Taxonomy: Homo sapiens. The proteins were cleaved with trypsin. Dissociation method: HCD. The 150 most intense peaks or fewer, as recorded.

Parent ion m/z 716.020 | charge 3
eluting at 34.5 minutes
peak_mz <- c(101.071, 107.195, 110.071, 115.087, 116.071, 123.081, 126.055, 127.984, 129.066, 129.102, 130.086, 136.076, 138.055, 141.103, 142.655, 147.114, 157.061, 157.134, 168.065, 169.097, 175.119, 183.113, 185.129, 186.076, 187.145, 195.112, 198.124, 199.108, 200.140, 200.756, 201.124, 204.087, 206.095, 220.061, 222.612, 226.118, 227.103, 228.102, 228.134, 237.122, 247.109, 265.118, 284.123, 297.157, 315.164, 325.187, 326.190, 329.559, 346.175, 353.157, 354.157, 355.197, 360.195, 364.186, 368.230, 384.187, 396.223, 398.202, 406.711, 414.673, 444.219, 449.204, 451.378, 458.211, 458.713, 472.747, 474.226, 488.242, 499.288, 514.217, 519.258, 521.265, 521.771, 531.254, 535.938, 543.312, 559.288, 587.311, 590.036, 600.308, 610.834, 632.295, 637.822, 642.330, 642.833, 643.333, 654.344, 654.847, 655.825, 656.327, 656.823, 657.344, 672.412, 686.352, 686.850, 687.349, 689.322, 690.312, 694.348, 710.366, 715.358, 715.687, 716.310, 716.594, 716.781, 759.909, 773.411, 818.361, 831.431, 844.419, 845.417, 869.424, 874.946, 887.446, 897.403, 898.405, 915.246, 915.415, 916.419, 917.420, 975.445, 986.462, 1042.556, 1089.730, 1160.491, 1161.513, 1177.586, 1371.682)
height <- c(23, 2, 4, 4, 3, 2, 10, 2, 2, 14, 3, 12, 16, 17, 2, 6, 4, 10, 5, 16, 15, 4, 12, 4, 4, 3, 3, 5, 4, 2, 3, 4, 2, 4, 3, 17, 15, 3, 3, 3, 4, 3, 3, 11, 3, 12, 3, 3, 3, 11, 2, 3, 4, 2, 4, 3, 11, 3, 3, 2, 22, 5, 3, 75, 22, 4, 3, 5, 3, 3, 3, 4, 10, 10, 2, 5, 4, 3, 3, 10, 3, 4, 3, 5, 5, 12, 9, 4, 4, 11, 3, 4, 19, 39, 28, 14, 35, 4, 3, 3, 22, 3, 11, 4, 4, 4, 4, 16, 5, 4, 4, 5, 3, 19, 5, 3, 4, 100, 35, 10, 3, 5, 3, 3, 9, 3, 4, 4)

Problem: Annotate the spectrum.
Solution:
101.071 → internal AG-CO
129.066 → internal AG
141.103 → internal AP-CO
157.134 → a2
169.097 → internal AP
175.119 → y1
185.129 → b2
199.108 → internal PE-CO
222.612 → y4²⁺
227.103 → internal PE
228.134 → internal AGV
284.123 → internal PEG
315.164 → internal SAGV
355.197 → b4-H2O
444.219 → y4
449.204 → y9-H2O²⁺
458.211 → y9²⁺
458.713 → y9²⁺ M+1
514.217 → y5-NH3
531.254 → y5
543.312 → b6
632.295 → y6
654.344 → b7-H2O
689.322 → y7
818.361 → y8
869.424 → b10-H2O
887.446 → b10
897.403 → y9-H2O
898.405 → y9-H2O M+1
915.415 → y9
916.419 → y9 M+1
917.420 → y9 M+2
986.462 → y10

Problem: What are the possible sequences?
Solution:
#1 LASTAVESAGVSSAPEGTSPGDR: 90%